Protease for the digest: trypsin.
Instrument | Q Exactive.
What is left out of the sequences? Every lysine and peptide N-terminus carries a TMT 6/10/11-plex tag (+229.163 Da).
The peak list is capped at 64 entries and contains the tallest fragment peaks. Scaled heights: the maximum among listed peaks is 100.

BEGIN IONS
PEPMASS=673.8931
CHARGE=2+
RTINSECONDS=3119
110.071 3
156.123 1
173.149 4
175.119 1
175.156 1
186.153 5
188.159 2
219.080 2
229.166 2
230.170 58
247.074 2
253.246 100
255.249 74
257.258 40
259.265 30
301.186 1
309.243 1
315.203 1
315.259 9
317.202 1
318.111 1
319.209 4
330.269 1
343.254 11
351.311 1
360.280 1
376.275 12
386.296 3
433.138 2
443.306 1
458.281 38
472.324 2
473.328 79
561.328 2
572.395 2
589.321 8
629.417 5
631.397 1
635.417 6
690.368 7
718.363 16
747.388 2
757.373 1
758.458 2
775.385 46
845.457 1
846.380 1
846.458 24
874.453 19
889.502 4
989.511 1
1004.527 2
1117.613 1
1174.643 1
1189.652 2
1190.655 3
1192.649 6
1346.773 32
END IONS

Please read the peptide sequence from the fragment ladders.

Precursor m/z 673.8931, charge 2+, neutral mass 1345.772 Da.

y series, C-terminal residue first, counted from water plus a proton (19.018):
y1 376.275: +357.257 = K(+229.16)
y2 473.328: +97.053 = P
y3 572.395: +99.067 = V
y4 629.417: +57.022 = G
y5 758.458: +129.041 = E
y6 889.502: +131.044 = M
y7 1004.527: +115.025 = D
Taking the last y ion from MH+ leaves 342.25 = L/I with the terminal +229.16

The b ions, taken from the N-terminus, build up from a proton (1.007):
b1 343.254: +342.247 = L/I with the terminal +229.16
b2 458.281: +115.027 = D
b3 589.321: +131.040 = M
b4 718.363: +129.042 = E
b5 775.385: +57.022 = G
b6 874.453: +99.068 = V
Subtracting water and the last b ion from MH+: 454.32 = a gap that fits K(+229.16) + P (order open)

LDMEGVPK, calculated mass 1345.768 Da, is the peptide that was matched. These steps cannot tell L from I.

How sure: 0.99
Interpreted peaks: cleaved tag at 230.17, a1 at 315.26, int MEG at 318.11, b1 at 343.25, y1 at 376.28, int DMEG at 433.14, b2 at 458.28, y2 at 473.33, a3 at 561.33, y3 at 572.40, b3 at 589.32, y4 at 629.42, a4 at 690.37, b4 at 718.36, a5 at 747.39, b5-H2O at 757.37, y5 at 758.46, b5 at 775.39, a6 at 846.46, b6 at 874.45, y6 at 889.50, y7 at 1004.53, precursor at 1346.77